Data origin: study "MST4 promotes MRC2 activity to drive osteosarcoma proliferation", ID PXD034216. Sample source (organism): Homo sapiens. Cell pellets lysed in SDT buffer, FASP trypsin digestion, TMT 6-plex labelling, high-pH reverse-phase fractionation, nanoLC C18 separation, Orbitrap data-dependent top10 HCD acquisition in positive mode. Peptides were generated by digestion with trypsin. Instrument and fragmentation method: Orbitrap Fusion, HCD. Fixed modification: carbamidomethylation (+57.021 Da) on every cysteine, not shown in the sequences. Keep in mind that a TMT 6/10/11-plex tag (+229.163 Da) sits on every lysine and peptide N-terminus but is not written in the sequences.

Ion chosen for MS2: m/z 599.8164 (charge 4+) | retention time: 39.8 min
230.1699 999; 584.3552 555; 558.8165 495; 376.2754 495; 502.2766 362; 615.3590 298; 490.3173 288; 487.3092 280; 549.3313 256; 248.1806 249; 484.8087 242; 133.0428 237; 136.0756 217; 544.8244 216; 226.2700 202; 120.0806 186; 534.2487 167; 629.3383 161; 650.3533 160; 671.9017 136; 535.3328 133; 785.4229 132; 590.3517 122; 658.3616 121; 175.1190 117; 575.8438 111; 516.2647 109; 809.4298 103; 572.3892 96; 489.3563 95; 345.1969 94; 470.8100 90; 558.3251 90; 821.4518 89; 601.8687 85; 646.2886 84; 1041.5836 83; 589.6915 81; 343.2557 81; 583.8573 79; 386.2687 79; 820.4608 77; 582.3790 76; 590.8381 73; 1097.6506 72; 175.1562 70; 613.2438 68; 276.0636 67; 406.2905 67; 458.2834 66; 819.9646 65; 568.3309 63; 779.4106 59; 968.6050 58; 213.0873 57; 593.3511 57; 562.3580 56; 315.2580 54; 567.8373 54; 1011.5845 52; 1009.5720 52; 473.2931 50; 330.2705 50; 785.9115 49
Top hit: GEDDKLILCDECNK (confidence 99%)
Elemental formula: C92[13C]12H173N22[15N]3O34S2; Monoisotopic mass: 2395.2332 Da; Precursor mass error: +1.4 ppm; Intensity explained: 38%; Cleavages seen: 9 of 13; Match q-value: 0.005; Source protein: Tyrosine-protein kinase BAZ1B (BAZ1B, Q9UIG0); Location: 1194-1207; Order not fixed by the main ion series: G1-D4, C9-D10
Annotated peaks: 133.04: imm(C(cam)), 230.17: cleaved tag, 376.28: y1, 473.29: y2-NH3, 490.32: y2, 502.28: b5++, 558.82: b6++, 615.36: b7++, 646.29: b4, 650.35: y3, 671.90: b8++, 809.43: b10++